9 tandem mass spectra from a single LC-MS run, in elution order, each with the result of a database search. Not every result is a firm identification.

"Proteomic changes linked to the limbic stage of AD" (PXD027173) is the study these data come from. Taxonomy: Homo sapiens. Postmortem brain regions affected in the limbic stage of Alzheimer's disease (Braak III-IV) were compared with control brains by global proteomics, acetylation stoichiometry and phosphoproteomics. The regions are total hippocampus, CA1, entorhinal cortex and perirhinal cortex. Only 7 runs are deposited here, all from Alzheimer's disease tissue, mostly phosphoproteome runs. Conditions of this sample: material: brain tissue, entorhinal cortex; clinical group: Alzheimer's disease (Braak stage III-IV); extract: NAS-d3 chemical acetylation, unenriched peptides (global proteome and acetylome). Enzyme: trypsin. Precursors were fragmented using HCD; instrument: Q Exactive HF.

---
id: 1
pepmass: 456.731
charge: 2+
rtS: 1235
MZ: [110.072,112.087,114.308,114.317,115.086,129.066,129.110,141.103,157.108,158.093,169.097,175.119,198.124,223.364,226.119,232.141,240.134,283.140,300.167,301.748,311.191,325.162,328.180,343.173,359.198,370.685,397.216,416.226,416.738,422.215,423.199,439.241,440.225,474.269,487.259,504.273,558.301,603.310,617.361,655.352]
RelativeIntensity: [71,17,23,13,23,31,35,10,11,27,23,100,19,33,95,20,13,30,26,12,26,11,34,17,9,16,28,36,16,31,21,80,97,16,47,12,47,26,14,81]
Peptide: GAEPAAGPSR
Confidence in the match: 98%
PTMs: none
Share of listed intensity explained: 42%
Protein: Rab11 family-interacting protein 5 (RAB11FIP5, Q9BXF6)
Ions assigned:
- R-NH3 immonium, 112.087
- b2, 129.066
- y1-H2O, 157.108
- y1-NH3, 158.093
- y1, 175.119
- internal AGP, 226.119
- internal PAA, 240.134
- y7++, 328.180
- y4, 416.226
- y5, 487.259
- y6, 558.301
- y7, 655.352

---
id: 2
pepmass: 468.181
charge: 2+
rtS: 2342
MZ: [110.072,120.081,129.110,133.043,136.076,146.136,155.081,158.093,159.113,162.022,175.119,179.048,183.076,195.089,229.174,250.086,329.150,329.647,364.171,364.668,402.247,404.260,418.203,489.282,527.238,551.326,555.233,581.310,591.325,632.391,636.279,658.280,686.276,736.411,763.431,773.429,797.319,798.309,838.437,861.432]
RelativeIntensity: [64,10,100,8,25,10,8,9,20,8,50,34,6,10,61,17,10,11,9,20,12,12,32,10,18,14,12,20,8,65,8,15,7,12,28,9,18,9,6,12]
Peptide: no reliable match

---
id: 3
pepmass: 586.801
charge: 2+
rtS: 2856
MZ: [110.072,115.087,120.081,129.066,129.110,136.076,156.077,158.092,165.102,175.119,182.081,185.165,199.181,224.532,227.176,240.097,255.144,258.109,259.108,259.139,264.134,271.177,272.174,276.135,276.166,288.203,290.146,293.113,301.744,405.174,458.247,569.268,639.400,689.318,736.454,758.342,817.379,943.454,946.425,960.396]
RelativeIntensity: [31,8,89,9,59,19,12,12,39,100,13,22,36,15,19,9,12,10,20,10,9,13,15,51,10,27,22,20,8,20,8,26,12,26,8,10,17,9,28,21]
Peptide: LLEQGQVDDR
Confidence in the match: 90%
PTMs: none
Share of listed intensity explained: 31%
Protein: Nesprin-1 (SYNE1, Q8NF91)
Ions assigned:
- y1-NH3, 158.092
- y1, 175.119
- a2, 199.181
- b2, 227.176
- y2, 290.146
- y3, 405.174
- y6, 689.318
- y7, 817.379
- y8, 946.425

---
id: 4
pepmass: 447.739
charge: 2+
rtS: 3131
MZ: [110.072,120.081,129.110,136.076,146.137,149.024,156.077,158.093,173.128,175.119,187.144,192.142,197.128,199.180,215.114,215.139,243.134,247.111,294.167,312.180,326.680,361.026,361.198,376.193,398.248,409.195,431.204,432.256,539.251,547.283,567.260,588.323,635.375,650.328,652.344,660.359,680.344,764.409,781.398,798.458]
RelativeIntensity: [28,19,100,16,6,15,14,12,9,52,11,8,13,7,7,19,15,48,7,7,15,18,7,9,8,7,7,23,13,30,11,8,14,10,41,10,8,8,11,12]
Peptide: LELYSNR
Confidence in the match: 80%
Competing matches: other (prob. 20%)
Ions assigned:
- Y immonium, 136.076
- y1-NH3, 158.093
- y1, 175.119
- a2, 215.139
- b2, 243.134
- y5++, 326.680
- y3, 376.193
- y4, 539.251
- y5, 652.344
- y6, 781.398

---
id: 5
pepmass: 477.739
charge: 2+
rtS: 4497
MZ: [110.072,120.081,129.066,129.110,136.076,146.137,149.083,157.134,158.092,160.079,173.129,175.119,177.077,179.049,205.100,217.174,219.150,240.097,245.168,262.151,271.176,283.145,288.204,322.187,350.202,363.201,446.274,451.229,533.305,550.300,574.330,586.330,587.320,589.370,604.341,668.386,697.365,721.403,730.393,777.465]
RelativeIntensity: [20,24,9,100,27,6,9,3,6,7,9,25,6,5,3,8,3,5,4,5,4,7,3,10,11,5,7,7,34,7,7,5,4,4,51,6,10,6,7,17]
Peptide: EQFVEFR
Confidence in the match: 90%
PTMs: none
Share of listed intensity explained: 19%
Protein: Calumenin (CALU, O43852)
Ions assigned:
- F immonium, 120.081
- y1-NH3, 158.092
- y1, 175.119
- b2-H2O, 240.097
- y2, 322.187
- y3, 451.229
- y4, 550.300
- y5, 697.365

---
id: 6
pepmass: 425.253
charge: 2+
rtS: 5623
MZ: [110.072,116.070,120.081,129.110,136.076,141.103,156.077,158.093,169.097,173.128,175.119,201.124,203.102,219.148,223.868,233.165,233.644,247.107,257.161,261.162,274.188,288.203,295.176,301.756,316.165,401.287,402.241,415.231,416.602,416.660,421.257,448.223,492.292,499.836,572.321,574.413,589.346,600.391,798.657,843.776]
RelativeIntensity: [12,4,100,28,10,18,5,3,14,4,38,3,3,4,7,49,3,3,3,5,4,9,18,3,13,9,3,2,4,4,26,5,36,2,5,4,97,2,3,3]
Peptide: FLPAFVR
Confidence in the match: 90%
PTMs: none
Share of listed intensity explained: 76%
Ions assigned:
- F immonium, 120.081
- internal PA-CO, 141.103
- y1-NH3, 158.093
- internal PA, 169.097
- y1, 175.119
- a2, 233.165
- y2-NH3, 257.161
- b2, 261.162
- y2, 274.188
- y5++, 295.176
- internal PAF, 316.165
- internal PAFV, 415.231
- y3, 421.257
- y4, 492.292
- y5-NH3, 572.321
- y5, 589.346

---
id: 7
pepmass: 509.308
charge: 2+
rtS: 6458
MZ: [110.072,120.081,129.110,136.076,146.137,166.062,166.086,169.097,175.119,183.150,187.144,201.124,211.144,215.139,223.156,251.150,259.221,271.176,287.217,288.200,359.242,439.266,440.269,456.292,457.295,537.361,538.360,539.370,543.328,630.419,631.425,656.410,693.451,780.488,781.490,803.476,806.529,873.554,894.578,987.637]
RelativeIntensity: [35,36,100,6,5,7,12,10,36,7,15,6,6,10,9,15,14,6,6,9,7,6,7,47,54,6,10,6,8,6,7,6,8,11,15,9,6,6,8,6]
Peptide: TLFITGLPR
Confidence in the match: 60%
Competing matches: other (prob. 40%)
Ions assigned:
- F immonium, 120.081
- y1, 175.119
- a2, 187.144
- b2, 215.139
- y5, 543.328
- y6, 656.410
- y7, 803.476

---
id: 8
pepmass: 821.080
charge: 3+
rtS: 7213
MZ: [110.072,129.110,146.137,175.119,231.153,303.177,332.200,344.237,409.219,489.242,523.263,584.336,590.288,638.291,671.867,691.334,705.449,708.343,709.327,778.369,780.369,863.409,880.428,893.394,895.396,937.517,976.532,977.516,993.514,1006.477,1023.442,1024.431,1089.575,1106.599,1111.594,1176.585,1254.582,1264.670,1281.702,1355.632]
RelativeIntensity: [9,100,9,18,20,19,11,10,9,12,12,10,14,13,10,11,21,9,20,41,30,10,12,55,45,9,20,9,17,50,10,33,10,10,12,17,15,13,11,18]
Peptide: none found

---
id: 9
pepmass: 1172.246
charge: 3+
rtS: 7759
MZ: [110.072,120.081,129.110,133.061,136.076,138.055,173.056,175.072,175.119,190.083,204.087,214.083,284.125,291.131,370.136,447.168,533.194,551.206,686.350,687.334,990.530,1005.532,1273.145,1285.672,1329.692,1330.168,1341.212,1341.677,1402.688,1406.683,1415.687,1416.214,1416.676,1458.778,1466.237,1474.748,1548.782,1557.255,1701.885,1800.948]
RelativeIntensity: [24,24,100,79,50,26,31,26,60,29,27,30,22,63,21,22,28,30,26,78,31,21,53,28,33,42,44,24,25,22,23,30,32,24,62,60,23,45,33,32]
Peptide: unassigned